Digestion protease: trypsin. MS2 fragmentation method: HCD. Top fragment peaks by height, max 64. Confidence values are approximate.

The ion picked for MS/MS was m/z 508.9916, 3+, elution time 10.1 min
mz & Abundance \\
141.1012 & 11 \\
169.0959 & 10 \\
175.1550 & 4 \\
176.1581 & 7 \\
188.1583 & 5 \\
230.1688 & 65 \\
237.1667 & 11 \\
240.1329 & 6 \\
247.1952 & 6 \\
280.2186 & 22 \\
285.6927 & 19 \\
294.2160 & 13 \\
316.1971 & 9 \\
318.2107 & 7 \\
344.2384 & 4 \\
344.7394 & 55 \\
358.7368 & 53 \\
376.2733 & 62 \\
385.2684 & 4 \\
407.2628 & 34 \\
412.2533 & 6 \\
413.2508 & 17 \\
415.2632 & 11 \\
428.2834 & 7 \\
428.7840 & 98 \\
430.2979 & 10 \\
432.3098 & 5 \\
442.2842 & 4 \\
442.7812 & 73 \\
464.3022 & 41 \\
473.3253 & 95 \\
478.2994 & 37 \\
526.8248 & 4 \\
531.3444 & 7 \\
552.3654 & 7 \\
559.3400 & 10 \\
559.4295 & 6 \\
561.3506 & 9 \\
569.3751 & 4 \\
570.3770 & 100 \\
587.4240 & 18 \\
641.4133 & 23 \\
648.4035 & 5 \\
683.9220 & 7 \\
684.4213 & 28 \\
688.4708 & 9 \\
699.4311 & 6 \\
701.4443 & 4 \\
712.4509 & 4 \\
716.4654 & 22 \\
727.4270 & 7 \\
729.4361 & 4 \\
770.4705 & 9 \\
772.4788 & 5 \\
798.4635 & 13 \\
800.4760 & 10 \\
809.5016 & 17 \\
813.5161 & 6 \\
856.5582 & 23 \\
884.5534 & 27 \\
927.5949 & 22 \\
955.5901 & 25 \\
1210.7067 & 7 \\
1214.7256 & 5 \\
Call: [+229.1629]-K[+229.1629]EPAAPPK[+229.1629] 99%
Modified residues: a TMT 6/10/11-plex tag on the N-terminus, a TMT 6/10/11-plex tag on K1 and a TMT 6/10/11-plex tag on K8; Molecular formula: C62[13C]12H124N13[15N]3O17; Theoretical neutral mass: 1523.9644 Da; Precursor error: -7.5 ppm; Share of listed intensity explained: 63%; Backbone bonds with an ion: 7 of 7; Measured neutral mass: 1523.953 Da
Interpreted peaks:
141.1012  int. PA-CO
169.0959  int. PA
230.1688  whole tag
237.1667  y2^2+
240.1329  int. PAA
285.6927  y3^2+
294.2160  b1^2+
358.7368  b2^2+
376.2733  y1
407.2628  b3^2+
442.7812  b4^2+
473.3253  y2
478.2994  b5^2+
526.8248  b6^2+
552.3654  y3-H2O
559.4295  a1
570.3770  y3
587.4240  b1
641.4133  y4
688.4708  a2
712.4509  y5
716.4654  b2
809.5016  y6
813.5161  b3
856.5582  a4
884.5534  b4
927.5949  a5
955.5901  b5